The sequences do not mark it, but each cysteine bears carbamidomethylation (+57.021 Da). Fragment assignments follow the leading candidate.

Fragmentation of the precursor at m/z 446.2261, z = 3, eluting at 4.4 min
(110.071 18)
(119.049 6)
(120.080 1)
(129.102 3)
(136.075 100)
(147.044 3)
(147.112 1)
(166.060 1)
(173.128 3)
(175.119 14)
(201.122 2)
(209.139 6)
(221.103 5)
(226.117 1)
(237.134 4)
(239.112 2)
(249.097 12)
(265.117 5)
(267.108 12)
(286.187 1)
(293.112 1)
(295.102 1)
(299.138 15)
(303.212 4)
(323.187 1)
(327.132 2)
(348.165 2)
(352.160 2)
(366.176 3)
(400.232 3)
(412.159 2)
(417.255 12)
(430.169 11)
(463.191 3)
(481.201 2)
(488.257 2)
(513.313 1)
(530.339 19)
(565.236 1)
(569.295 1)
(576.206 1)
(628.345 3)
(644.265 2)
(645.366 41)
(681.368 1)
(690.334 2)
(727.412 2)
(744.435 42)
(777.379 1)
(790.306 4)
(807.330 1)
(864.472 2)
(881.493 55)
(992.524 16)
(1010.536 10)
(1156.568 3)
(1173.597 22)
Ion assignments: 175.119 [y1] | 303.212 [y2] | 417.255 [y3] | 530.339 [y4] | 645.366 [y5] | 323.187 [y5²⁺] | 744.435 [y6] | 881.493 [y7] | 1010.536 [y8] | 1173.597 [y9] | 327.132 [b2] | 807.330 [b6] | 286.187 [y2-NH3] | 400.232 [y3-NH3] | 513.313 [y4-NH3] | 628.345 [y5-NH3] | 727.412 [y6-NH3] | 864.472 [y7-NH3] | 992.524 [y8-H2O] | 1156.568 [y9-NH3] | 299.138 [a2] | 209.139 [int. HV-CO] | 237.134 [int. HV] | 239.112 [int. EH-CO] | 249.097 [int. EH-H2O] | 265.117 [int. YE-CO] | 267.108 [int. EH] | 293.112 [int. YE] | 348.165 [int. EHV-H2O] | 352.160 [int. HVD] | 366.176 [int. EHV] | 412.159 [int. YEH-H2O] | 430.169 [int. YEH] | 481.201 [int. EHVD] | 110.071 [Imm-H] | 136.075 [Imm-Y]
Candidate: YYEHVDINKR 0.99
PTMs: none; Monoisotopic mass: 1335.6571 Da; Error: -0.5 ppm; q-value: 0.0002; Precursor neutral mass: 1335.656 Da

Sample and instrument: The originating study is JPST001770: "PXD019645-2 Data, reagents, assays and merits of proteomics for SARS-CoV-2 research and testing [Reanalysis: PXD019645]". Protease used: trypsin. The mass spectrometer was Orbitrap Fusion Lumos.